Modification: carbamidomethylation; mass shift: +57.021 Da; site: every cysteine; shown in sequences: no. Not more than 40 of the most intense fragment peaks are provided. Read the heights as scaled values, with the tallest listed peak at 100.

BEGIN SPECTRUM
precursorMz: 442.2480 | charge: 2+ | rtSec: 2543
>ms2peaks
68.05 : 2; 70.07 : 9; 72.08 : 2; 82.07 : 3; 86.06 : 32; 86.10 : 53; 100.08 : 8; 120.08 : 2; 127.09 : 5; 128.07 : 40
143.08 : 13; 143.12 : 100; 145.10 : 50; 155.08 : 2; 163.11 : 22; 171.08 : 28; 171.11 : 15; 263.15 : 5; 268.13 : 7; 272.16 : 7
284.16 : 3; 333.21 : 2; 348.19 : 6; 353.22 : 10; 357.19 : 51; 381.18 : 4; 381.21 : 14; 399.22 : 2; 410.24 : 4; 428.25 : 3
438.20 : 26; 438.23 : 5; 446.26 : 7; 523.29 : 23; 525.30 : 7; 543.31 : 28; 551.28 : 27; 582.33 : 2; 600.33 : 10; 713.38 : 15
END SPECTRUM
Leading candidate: GLP[Oxidation]GP[Oxidation]IGP[Oxidation]K - 30%; else other - 70%
Measured neutral mass: 882.481 Da
Peak labels:
143.12	a2
86.10	imm(L/I)
357.19	y7²⁺
171.08	internal-P[Oxidation]G
543.31	y5
713.38	y7
171.11	b2
143.08	internal-P[Oxidation]G-CO
600.33	y6
70.07	imm(P)
272.16	y5²⁺
284.16	b3

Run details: Source organism: Homo sapiens. Sample details: material: normal distant gastric mucosa ECM (decellularized); clinical group: gastric adenocarcinoma patient. Proteins were proteolysed with trypsin. Mass spectrometer Q Exactive, fragmentation HCD.